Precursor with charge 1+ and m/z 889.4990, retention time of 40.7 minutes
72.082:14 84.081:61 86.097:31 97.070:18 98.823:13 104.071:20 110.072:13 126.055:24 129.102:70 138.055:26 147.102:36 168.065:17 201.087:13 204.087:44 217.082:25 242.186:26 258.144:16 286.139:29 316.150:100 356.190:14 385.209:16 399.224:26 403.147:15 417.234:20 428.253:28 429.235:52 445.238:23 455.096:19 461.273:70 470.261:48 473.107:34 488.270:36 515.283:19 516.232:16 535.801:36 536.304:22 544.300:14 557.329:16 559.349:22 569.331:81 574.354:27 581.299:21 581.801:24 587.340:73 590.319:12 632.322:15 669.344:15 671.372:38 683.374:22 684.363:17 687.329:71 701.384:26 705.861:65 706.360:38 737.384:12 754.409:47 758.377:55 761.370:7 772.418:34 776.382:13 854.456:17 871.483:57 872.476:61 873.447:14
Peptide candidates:
* SEVIKNSL | about even, 45%
* SEVLQKSV | less likely, 30%
* SDLLGKSGI | less likely, 25%
Peak annotations, assuming the first: y4 461.27 | y5 574.35 | b2 217.08 | b3 316.15 | b4 429.24 | b5 557.33 | b6 671.37 | precursor-H2O 871.48 | precursor-NH3 872.48 | immonium V 72.08 | immonium K-NH3 84.08 | immonium L/I 86.10
Likely co-fragmented peptide: KEGLSGDAL [z=1] - b2 258.14 | b4 428.25 | b5 515.28 | y7 632.32 | b7 687.33 | y8 761.37

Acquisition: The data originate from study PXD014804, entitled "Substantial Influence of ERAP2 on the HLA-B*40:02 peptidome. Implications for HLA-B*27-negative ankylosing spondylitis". Source organism: Homo sapiens. Sample conditions: strain: HMy2.C1R transfected with HLA-B*40:02; material: B lymphoblastoid cells; extract: HLA class I-bound peptides (W6/32 immunoaffinity, acid elution). The samples were not digested with a protease. Fragmentation was carried out by HCD, with Q Exactive as the instrument.